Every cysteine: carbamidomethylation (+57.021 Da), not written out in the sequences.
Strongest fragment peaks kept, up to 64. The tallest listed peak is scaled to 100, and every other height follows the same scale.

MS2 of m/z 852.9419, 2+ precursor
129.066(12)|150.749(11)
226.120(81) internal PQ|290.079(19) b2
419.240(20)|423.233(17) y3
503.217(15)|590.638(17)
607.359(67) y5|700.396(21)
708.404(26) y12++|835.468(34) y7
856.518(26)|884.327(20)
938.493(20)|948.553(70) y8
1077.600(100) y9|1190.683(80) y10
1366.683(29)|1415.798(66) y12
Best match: ECPQLELLDLAFTR 99%
PTMs: only the fixed ones
Calculated mass: 1703.8553 Da
Cleavages seen: 7 of 13
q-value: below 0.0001
From protein: CD180 antigen (Cd180, Q62192)
Protein's organism: Mus musculus
Observed mass: 1703.869 Da
Residues whose order the peaks leave open: E1-C2, P3-Q4, L8-D9, L10-A11, F12-R14

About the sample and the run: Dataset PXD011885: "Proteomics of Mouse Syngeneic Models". Organism: Mus musculus. The sample: strain: EL4; tumor type: T cell lymphoma; extract: membrane-enriched fraction. For digestion, trypsin was used. Spectra from Q Exactive, fragmentation method HCD.